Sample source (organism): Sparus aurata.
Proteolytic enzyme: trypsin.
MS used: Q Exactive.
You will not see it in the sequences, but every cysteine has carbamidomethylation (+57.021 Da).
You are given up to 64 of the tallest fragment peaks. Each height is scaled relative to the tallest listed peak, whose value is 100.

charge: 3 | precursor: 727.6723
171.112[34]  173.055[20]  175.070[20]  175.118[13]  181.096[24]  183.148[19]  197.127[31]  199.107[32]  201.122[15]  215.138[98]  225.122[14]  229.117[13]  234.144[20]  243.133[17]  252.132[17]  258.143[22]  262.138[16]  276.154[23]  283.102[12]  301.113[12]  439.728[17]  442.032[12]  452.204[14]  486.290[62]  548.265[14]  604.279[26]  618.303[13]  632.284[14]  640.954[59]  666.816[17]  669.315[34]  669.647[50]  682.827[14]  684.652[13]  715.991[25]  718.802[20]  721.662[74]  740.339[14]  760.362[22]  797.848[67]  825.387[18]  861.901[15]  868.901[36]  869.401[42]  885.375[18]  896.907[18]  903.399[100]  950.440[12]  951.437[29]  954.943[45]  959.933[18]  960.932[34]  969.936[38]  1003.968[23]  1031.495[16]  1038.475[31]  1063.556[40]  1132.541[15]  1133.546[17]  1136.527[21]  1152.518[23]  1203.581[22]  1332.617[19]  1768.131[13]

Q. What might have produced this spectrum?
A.
#1 EIESKDDEVEEIRQSCSK [99%]

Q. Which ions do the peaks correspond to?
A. 215.138 a(2) | 721.662 p-H2O 3+ | 797.848 y(13) 2+ | 969.936 y(16) 2+ | 960.932 y(16)-H2O 2+ | 1136.527 y(9) | 234.144 y(2) | 896.907 y(15)-NH3 2+ | 243.133 b(2) | 439.728 y(7) 2+ | 861.901 y(14) 2+ | 740.339 y(12) 2+ | 225.122 b(2)-H2O | 682.827 y(11) 2+ | 684.652 y(17) 3+ | 618.303 y(10) 2+
Apparently also in the isolation window: SSPTASMSVEATKPEESAQDK, charge 3, m/z 727.34; its peaks: 175.070 b(2) | 262.138 y(2) | 548.265 y(5) | 903.399 y(8) | 1031.495 y(9) | 1132.541 y(10) | 1203.581 y(11) | 1332.617 y(12)